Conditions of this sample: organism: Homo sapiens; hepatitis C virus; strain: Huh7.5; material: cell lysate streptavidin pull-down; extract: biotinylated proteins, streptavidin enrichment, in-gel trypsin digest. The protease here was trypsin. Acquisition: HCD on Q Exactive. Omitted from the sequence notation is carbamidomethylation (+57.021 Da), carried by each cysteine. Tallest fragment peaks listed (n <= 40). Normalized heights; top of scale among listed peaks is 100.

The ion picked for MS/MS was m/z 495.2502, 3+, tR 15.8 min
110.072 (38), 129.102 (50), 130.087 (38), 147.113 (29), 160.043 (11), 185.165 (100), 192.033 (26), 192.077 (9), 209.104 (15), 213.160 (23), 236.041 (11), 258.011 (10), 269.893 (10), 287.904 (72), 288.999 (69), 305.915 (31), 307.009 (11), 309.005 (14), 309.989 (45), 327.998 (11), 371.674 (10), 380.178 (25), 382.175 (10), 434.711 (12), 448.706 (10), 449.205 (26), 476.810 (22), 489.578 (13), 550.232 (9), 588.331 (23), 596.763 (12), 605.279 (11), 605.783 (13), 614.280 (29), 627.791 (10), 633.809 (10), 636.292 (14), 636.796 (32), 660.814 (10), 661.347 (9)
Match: VIAHGKDHPTAATK and a calcium ion in place of two protons (+37.947 Da), position not fixed by the fragments (about even)
Measured neutral mass: 1482.729 Da
Labelled peaks:
110.072,immonium H
129.102,y1-H2O
130.087,y1-NH3
147.113,y1
185.165,a2
213.160,b2
380.178,b7^2
448.706,b8^2
489.578,p-NH3^3
588.331,y6
636.292,y12^2